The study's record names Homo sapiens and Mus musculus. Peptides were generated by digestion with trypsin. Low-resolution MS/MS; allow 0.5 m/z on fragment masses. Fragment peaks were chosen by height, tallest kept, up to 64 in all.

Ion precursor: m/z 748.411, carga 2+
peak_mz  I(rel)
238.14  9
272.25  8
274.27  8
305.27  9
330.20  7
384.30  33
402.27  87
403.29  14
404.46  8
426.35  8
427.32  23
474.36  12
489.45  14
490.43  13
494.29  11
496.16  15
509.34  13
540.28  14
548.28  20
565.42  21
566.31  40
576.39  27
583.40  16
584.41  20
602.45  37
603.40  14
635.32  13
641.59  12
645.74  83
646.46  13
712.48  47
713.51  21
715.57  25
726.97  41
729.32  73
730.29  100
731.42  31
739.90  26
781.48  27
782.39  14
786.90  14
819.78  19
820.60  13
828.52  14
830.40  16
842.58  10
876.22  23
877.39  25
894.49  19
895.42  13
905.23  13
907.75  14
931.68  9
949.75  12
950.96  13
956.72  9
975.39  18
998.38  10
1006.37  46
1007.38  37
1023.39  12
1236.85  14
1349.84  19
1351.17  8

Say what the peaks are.
602.45  y5
715.57  y6 +L
828.52  y7 +I
956.72  y8 +Q
645.74  y11++ +YGL
427.32  b3 +[Carbamyl]-YYG
540.28  b4 +L
781.48  b6 +QI
894.49  b7 +L
1236.85  b10 +ENV
1349.84  b11 +I
584.41  y5-H2O
603.40  y5 iso1
782.39  b6 iso1
895.42  b7 iso1

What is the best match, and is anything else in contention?
[Carbamyl]-YYGLQILENVIK 90%